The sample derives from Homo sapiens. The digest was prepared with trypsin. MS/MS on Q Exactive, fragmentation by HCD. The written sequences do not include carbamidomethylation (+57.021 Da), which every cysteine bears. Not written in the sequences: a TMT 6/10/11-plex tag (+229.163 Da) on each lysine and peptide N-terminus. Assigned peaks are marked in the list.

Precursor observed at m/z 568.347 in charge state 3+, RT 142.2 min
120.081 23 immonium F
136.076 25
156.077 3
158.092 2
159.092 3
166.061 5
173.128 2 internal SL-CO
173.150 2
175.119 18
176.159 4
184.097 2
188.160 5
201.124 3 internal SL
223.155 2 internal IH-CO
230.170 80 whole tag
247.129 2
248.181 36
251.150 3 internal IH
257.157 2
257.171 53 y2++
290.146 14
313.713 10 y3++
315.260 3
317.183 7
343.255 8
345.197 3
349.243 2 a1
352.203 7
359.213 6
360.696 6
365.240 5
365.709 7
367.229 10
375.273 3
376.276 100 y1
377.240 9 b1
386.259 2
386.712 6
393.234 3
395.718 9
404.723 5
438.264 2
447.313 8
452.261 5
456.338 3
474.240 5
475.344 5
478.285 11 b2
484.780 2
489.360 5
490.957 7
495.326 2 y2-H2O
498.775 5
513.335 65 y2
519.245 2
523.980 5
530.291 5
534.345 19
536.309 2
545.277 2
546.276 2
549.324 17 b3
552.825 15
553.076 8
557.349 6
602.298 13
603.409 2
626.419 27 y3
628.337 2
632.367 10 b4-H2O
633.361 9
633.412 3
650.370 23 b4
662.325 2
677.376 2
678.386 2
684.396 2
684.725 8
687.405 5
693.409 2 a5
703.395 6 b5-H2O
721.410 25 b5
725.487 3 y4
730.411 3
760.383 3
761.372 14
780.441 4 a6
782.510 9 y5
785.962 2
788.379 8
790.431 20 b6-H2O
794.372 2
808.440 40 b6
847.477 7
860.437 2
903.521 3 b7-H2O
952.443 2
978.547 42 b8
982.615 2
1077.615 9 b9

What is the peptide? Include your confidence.
FTATASLGVIHK
Estimated confidence: 0.99

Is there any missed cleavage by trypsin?
It has none.

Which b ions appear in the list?
b1, b2, b3, b4, b5, b6, b8 and b9.